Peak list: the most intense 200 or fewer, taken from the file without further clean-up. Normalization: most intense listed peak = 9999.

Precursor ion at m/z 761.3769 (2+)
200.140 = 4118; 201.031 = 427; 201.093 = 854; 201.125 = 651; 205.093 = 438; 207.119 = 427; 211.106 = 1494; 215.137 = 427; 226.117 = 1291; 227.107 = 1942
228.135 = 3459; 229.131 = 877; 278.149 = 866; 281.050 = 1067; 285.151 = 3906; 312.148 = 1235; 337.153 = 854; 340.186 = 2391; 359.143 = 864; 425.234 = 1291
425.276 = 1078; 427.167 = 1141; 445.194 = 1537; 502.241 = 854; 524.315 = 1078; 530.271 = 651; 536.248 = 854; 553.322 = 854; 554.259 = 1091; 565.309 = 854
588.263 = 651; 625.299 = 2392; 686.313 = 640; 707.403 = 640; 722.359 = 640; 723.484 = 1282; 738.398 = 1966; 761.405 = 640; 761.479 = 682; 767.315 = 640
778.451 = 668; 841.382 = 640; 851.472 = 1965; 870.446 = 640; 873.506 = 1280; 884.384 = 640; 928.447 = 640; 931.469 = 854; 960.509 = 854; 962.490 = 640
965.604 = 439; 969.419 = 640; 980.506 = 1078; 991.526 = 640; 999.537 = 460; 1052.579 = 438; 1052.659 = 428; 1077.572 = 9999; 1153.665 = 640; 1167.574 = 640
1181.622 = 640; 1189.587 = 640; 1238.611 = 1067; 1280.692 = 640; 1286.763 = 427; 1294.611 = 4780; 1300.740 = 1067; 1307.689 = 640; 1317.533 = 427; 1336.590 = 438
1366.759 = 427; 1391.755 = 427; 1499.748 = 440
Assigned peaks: 278.149 y2; 554.259 y4; 625.299 y5; 738.398 y6; 851.472 y7; 980.506 y8; 1077.572 y9; 1294.611 y11; 228.135 b2; 285.151 b3; 445.194 b4; 536.248 y4-H2O; 962.490 y8-H2O; 530.271 y9-H2O++; 211.106 b2-NH3; 427.167 b4-H2O; 200.140 a2; 340.186 internal PEL
Likeliest peptide: NLGC[Carbamidomethyl]PELIAEFMK - 99%
Modifications: carbamidomethylation on C4
Formula: C67H108N16O20S2
Backbone bonds with an ion: 9 of 12
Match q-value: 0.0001
Organism: Oncorhynchus mykiss
Neutral mass: 1520.739 Da
Order taken from the database: N1-L2, E10-F11, M12-K13

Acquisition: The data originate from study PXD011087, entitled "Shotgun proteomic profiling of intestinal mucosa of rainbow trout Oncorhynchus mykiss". Taxonomy: Oncorhynchus mykiss. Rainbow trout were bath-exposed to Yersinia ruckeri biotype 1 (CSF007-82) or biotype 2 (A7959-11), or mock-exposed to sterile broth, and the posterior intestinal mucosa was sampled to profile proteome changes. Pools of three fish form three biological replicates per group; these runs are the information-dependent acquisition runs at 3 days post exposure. Proteins were cut into peptides with trypsin. The spectra were recorded on TripleTOF 5600.